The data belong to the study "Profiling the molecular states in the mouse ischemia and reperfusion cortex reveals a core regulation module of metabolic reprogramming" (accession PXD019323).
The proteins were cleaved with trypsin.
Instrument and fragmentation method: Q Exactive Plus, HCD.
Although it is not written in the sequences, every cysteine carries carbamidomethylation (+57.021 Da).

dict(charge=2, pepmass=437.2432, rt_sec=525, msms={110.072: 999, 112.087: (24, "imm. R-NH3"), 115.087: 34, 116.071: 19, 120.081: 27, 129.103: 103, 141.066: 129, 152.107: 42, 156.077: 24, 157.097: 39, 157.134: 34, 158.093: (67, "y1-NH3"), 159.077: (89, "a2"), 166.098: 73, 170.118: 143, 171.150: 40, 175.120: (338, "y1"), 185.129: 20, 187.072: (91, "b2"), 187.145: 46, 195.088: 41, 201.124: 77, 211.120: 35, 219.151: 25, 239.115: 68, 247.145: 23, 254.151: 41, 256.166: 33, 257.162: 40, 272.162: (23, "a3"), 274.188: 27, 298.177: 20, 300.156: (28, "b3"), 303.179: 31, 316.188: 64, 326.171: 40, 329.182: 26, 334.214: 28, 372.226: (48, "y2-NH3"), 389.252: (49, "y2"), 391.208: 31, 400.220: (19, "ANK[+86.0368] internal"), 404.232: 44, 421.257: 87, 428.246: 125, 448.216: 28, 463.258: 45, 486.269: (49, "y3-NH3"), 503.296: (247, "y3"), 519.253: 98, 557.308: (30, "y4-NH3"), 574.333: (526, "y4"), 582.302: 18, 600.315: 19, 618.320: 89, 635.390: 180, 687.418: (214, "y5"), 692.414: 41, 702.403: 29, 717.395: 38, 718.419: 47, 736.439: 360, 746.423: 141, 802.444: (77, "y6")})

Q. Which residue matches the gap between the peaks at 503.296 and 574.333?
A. A gap of 71.037 fits alanine (A), residue mass 71.037.

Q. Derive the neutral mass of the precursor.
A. The m/z less the proton mass (1.00728), all multiplied by 2, is 872.472 Da.

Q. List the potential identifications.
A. ADLANK[+86.0368]R - 90%